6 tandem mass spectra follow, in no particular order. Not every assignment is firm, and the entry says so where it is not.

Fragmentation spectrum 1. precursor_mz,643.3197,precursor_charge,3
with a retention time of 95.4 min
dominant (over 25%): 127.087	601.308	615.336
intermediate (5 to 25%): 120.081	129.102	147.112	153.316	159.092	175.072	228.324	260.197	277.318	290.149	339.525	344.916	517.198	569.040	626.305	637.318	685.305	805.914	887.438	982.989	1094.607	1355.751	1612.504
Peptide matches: not identified

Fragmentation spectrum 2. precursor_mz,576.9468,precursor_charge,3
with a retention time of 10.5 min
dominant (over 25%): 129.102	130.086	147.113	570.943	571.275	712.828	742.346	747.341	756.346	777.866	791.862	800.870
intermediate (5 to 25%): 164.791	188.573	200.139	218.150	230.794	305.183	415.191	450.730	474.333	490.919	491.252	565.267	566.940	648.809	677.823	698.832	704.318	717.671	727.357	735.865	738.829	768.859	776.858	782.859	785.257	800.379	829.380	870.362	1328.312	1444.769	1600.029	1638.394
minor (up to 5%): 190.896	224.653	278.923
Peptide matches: {"EEVTRERHNSGESAK": 0.90}
Assignments: y1 +K 147.113, y2 +A 218.150, y3 +S 305.183, y5 +GE 491.252, y8 +HNS 829.380, y8++ 415.191, y13++ 735.865, y13+++ 490.919, b7++ 450.730, b12++ 712.828, b13++ +S 756.346, b14++ +A 791.862, y1-H2O 129.102, y1-NH3 130.086, y2-H2O 200.139, y12-NH3++ 677.823, y13-NH3++ 727.357, b12-NH3++ 704.318, b13-H2O++ 747.341, b14-H2O++ 782.859, precursor-H2O+++ 570.943, precursor-NH3+++ 571.275

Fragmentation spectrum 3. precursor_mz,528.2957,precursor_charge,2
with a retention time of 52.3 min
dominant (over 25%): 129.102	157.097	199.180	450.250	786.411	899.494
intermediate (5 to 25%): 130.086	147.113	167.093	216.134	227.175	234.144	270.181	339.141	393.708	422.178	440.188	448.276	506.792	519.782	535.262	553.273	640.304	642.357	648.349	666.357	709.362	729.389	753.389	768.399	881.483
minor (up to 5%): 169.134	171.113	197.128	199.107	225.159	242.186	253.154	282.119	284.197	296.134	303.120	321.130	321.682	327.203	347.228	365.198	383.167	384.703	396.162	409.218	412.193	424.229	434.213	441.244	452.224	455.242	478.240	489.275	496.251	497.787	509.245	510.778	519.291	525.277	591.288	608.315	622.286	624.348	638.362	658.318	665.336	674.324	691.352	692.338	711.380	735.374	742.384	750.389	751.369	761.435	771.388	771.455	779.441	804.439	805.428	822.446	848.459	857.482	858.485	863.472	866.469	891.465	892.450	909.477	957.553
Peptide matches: not identified

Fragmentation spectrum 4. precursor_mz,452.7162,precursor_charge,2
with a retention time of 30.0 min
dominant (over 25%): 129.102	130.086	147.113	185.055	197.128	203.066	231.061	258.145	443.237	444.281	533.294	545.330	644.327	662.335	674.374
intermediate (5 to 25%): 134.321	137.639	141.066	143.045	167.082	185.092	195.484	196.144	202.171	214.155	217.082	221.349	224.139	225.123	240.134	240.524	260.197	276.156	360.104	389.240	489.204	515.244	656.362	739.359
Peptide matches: {"DDETPSLK": 0.85}
Assignments: y1 +K 147.113, y2 +L 260.197, y4 +PS 444.281, y5 +T 545.330, y6 +E 674.374, b2 +DD 231.061, b3 +E 360.104, y1-H2O 129.102, y1-NH3 130.086, y6-H2O 656.362, a2 203.066, internal PS-H2O 167.082, internal PS 185.092

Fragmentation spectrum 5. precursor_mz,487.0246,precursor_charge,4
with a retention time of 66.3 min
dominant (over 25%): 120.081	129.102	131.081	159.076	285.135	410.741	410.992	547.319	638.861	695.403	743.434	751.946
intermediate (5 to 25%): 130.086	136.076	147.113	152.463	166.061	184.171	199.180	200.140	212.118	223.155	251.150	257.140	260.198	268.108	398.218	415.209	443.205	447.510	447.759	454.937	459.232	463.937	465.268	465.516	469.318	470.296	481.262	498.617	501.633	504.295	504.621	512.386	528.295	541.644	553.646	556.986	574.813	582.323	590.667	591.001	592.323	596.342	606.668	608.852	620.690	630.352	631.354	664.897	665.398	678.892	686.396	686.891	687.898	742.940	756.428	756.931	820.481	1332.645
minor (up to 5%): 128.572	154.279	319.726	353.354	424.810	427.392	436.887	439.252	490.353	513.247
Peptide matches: {"SAFHLILQRSSLARSMK": 0.95}
Assignments: y1 +K 147.113, y5 592.323, y10++ 582.323, y11++ +L 638.861, y12++ +I 695.403, y12+++ 463.937, y13++ +L 751.946, y13+++ 501.633, y14++ +H 820.481, y14+++ 547.319, y14++++ 410.741, y15+++ +F 596.342, y15++++ 447.510, y16++++ +A 465.268, b2 +SA 159.076, b4 +FH 443.205, y1-H2O 129.102, y1-NH3 130.086, y11-NH3++ 630.352, y12-H2O++ 686.396, y12-NH3++ 686.891, y13-H2O++ 742.940, y13-NH3++ 743.434, a2 131.081, a4 415.209, internal HL-CO 223.155, internal HL 251.150, internal FH-CO 257.140, internal FH 285.135, internal FHL 398.218, internal QRSS 459.232, imm. F 120.081, y14++++ iso1 410.992, y15++++ iso1 447.759, y16++++ iso1 465.516

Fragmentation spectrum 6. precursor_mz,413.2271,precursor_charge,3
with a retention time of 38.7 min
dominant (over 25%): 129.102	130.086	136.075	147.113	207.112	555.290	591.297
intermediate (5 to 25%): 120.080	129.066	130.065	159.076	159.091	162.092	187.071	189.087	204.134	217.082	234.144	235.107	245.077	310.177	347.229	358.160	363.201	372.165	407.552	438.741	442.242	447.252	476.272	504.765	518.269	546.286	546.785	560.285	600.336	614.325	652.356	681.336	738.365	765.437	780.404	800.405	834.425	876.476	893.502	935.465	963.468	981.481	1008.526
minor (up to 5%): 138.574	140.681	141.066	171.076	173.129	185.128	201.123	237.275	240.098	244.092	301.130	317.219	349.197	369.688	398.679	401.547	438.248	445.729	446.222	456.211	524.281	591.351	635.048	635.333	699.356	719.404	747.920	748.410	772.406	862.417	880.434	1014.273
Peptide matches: {"KTDQLRWYK": 0.99}
Assignments: y1 +K 147.113, y2 +Y 310.177, y4 +RW 652.356, y5 +L 765.437, y6 +Q 893.502, y6++ 447.252, y7 +D 1008.526, y7++ 504.765, y8++ +T 555.290, b8++ 546.286, y1-H2O 129.102, y1-NH3 130.086, y4-NH3 635.333, y5-NH3 748.410, y6-NH3 876.476, y6-NH3++ 438.741, b4-NH3 456.211, b6-NH3++ 363.201, precursor-NH3+++ 407.552, imm. Y 136.075, imm. W 159.091, b8++ iso1 546.785

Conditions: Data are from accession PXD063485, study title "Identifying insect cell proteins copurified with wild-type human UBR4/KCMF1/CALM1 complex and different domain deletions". The sample comes from Trichoplusia ni. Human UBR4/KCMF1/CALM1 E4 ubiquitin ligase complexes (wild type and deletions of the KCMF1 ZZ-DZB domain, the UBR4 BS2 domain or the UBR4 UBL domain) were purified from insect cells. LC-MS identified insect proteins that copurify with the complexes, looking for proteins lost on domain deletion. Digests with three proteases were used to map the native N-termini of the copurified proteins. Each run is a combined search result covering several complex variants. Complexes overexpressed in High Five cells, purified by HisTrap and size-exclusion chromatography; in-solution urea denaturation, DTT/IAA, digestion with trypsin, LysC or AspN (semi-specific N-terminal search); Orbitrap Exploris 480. Sample details: strain: High Five cells; material: purified recombinant human UBR4/KCMF1/CALM1 complex with copurified insect proteins; extract: HisTrap affinity and size-exclusion purification. Enzyme used for proteolysis: trypsin. Instrument and fragmentation method: Orbitrap Exploris 480, HCD.